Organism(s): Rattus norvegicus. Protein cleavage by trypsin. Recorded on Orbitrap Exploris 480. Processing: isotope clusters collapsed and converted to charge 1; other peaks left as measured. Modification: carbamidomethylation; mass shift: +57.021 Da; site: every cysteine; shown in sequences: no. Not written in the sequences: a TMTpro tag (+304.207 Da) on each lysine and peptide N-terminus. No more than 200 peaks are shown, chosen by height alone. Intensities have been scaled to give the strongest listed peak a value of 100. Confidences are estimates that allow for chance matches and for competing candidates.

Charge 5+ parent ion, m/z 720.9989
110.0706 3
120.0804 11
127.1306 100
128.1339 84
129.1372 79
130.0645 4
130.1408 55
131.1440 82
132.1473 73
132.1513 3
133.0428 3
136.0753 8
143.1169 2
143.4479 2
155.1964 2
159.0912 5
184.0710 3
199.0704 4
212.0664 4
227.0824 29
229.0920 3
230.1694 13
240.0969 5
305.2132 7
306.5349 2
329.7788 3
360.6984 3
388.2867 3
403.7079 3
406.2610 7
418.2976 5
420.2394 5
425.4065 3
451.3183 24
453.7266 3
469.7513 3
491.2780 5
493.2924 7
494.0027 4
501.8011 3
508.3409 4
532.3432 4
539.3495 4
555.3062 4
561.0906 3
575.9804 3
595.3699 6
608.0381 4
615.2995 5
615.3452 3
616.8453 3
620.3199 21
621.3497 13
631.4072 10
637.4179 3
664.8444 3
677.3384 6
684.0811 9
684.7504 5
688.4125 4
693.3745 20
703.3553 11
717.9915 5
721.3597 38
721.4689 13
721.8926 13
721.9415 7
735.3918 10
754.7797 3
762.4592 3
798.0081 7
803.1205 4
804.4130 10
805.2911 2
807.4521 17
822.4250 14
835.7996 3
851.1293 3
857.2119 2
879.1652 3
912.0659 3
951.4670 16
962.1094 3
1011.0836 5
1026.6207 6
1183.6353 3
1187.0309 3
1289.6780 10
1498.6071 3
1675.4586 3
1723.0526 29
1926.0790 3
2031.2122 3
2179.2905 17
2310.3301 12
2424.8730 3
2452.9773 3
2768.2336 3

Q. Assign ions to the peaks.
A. 451.3183 (y1 +K) | 1723.0526 (y6) | 608.0381 (y7^3 +V) | 684.0811 (y9^3 +DL) | 406.2610 (b1 +T) | 493.2924 (b2 +S) | 621.3497 (b3 +Q) | 735.3918 (b4 +N) | 822.4250 (b5 +S) | 951.4670 (b6 +E) | 804.4130 (b5-18) | 136.0753 (Y immonium) | 305.2132 (intact tag) | 127.1306 (reporter) | 128.1339 (reporter) | 129.1372 (reporter) | 130.1408 (reporter) | 131.1440 (reporter) | 132.1473 (reporter) | 132.1513 (reporter)

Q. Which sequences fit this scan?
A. TSQNSELNNMQDLVEDYKKK
Reliability: confident

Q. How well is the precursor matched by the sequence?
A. Error in ppm: -0.8 (calculated m/z 720.9995).